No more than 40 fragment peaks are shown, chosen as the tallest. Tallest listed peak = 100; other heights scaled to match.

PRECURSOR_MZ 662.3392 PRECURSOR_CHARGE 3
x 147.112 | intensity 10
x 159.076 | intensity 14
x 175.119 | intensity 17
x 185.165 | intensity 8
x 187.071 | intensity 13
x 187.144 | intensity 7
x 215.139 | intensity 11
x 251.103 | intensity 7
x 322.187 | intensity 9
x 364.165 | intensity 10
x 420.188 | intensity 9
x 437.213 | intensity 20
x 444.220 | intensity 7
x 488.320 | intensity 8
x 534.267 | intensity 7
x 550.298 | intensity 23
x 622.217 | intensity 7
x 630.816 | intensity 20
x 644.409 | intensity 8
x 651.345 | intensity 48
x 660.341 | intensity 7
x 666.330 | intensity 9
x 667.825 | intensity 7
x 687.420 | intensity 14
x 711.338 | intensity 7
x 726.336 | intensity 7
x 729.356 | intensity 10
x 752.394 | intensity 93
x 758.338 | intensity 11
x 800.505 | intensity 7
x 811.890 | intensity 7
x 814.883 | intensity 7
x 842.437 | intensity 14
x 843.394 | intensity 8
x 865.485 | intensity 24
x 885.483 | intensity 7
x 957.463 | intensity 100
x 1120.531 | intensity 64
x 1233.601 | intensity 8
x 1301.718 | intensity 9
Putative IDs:
* SAERPTSLDYITTIFDR: confident, 99%
PTMs: none
Molecular formula: C87H137N23O30
Calculated monoisotopic mass: 1983.9902 Da
Mass error: +2.8 ppm
Matched intensity: 70%
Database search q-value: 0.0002
From protein: Acetyl-coenzyme A carboxylase carboxyl transferase subunit alpha (accA, B0MI47)
Organism: Anaerostipes caccae
Neutral mass: 1983.996 Da
Order not fixed by the main ion series: S1-A2, E3-R4, P5-S7, F15-D16
Fragment annotation:
  159.076 b2+
  175.119 y1+
  187.144 internal IT-CO
  215.139 internal IT
  420.188 y3-NH3+
  437.213 y3+
  444.220 b4+
  550.298 y4+
  651.345 y5+
  711.338 b7-H2O+
  729.356 b7+
  752.394 y6+
  842.437 b8+
  865.485 y7+
  957.463 b9+
  1120.531 b10+
  1233.601 b11+

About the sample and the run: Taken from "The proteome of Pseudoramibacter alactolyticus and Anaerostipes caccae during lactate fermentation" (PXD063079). Species in the dataset: Anaerostipes caccae and Pseudoramibacter alactolyticus. Experimental condition: material: cells; time: mid-exponential phase. Digestion enzyme: trypsin. Instrument: Q Exactive; fragmentation: HCD.